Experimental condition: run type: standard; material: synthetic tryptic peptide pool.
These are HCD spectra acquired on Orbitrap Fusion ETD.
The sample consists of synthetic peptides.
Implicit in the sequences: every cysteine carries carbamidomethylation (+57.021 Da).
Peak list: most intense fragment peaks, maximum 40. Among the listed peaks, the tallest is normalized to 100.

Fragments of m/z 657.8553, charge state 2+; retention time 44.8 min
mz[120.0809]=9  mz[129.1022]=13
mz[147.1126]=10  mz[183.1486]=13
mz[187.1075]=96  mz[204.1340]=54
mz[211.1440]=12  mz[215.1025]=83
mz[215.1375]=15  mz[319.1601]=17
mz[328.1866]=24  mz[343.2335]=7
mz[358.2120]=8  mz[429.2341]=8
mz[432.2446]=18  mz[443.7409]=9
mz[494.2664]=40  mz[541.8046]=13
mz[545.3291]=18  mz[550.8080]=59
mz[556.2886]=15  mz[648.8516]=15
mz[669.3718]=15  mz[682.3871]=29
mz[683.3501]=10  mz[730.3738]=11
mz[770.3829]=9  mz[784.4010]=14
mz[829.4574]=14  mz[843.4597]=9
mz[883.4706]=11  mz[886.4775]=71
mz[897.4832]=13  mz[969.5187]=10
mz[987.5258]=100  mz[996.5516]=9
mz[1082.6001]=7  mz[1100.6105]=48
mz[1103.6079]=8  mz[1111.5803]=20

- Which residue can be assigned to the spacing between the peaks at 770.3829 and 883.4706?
  Measured gap 113.0877 versus residue mass 113.0841: a match to leucine or isoleucine (L/I).

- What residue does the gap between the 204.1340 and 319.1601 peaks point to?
  The gap amounts to 115.0261; the matching residue is aspartate (D) at residue mass 115.0269.

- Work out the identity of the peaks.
  - 147.1126: y1 +K
- 204.1340: y2 +G
- 319.1601: y3 +D
- 432.2446: y4 +L
- 545.3291: y5 +L
- 682.3871: y6 +H
- 829.4574: y7 +F
- 886.4775: y8 +G
- 443.7409: y8²⁺
- 987.5258: y9 +T
- 494.2664: y9²⁺
- 1100.6105: y10 +L
- 550.8080: y10²⁺
- 215.1025: b2 +DV
- 328.1866: b3 +L
- 429.2341: b4 +T
- 770.3829: b7 +GFH
- 883.4706: b8 +L
- 996.5516: b9 +L
- 1111.5803: b10 +D
- 556.2886: b10²⁺
- 129.1022: y1-H2O
- 969.5187: y9-H2O
- 1082.6001: y10-H2O
- 541.8046: y10-H2O²⁺
- 187.1075: a2
- 648.8516: p-H2O²⁺
- 215.1375: internal LT
- 120.0809: immonium F

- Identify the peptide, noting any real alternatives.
  * DVLTGFHLLDGK (99%)

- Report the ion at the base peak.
  m/z 987.5258 is labelled y9, which refers to the last 9 residues (TGFHLLDGK), charge 1+.

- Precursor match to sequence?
  Theoretical m/z 657.8563; mass error -1.4 ppm.

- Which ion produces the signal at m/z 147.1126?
  The ion at m/z 147.1126 is y1, corresponding to the last residue (K), charge 1+.

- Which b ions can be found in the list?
  b2, b3, b4, b7, b8, b9 and b10.